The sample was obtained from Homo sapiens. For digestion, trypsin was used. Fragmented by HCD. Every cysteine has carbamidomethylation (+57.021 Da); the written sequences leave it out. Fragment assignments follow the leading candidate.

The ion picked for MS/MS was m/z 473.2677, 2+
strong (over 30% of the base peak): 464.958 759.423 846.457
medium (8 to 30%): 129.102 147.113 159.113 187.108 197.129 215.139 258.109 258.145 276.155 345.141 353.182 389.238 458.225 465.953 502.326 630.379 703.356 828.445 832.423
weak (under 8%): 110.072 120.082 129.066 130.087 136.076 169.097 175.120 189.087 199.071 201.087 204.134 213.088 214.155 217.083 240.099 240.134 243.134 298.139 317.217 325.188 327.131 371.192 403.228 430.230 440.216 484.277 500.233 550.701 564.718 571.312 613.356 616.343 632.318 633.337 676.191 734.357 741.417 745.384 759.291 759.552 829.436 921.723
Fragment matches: 147.11 y1 +K, 276.16 y2 +E, 389.24 y3 +L, 502.33 y4 +I, 630.38 y5 +Q, 759.42 y6 +Q(+0.98), 846.46 y7 +S, 187.11 b2 +VS, 129.10 y1-18, 130.09 y1-17, 258.15 y2-18, 613.36 y5-17, 741.42 y6-18, 828.45 y7-18, 829.44 y7-17, 169.10 b2-18, 298.14 b3-18, 159.11 a2, 189.09 SQ(+0.98)-28 internal, 199.07 SQ(+0.98)-18 internal, 215.14 LE-28 internal, 217.08 SQ(+0.98) internal, 243.13 LE internal, 258.11 Q(+0.98)Q internal, 327.13 SQ(+0.98)Q-18 internal, 345.14 SQ(+0.98)Q internal, 371.19 Q(+0.98)QI internal, 458.23 SQ(+0.98)QI internal, 484.28 Q(+0.98)QIL internal
Proposed sequence: VSQ(+0.98)QILEK
Confidence: high, 99%
Could also be: n/a
Calculated monoisotopic mass: 944.5179 Da | Mass error: +3.2 ppm | Share of listed intensity explained: 72% | Order taken from the database: none